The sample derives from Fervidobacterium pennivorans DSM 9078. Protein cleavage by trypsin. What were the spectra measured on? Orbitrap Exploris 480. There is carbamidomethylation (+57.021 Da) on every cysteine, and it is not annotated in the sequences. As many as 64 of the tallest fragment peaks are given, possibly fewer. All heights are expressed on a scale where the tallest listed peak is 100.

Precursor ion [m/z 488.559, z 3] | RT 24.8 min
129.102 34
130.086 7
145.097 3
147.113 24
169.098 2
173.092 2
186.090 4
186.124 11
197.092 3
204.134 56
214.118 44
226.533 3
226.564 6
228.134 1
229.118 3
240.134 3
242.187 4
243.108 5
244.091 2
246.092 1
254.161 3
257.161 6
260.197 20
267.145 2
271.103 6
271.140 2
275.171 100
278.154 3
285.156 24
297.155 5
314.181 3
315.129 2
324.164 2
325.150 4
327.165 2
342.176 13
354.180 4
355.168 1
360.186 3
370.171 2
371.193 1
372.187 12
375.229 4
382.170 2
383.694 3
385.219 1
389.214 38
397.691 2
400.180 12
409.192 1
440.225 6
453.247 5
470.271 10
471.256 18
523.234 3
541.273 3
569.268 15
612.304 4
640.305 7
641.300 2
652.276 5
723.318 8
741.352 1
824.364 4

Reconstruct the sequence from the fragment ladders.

Precursor at m/z 488.559 and 3+, hence neutral mass 1462.655 Da.

y series read C-terminus first; origin at water plus a proton (19.018):
y1 147.113: +128.095 = K
y2 278.154: +131.041 = M
y3 409.192: +131.038 = M
y4 523.234: +114.042 = N
y5 652.276: +129.042 = E
y6 723.318: +71.042 = A
y7 824.364: +101.046 = T
Delta mass, final y ion to intact peptide (MH+): 639.30 = unidentified residues

Reading from the N-terminal end, the b series starts at a proton (1.007):
b2 254.161: +253.154 = a gap that could be P + R
b? 440.225: +186.064 = a gap that could be W, or A + D, or E + G
b? 569.268: +129.043 = E
b? 640.305: +71.037 = A
b? 741.352: +101.047 = T

Sequence with mass gaps: [253.154 Da][186.064 Da]EATAENMMK.

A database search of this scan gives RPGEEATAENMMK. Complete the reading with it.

RP accounts for the 253.154 gap (calc. 253.154).
GE accounts for the 186.064 gap (calc. 186.064).
Calculated mass 1462.654 Da; observed 1462.655 Da.

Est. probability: 99%
Fragment annotation: y1 147.11; y2 278.15; y3 409.19; y4 523.23; y5 652.28; y6 723.32; y7 824.36; b2 254.16; b4 440.23; b5 569.27; b6 640.31; b7 741.35; y1-H2O 129.10; y1-NH3 130.09; b8-H2O 2+ 397.69; a5 541.27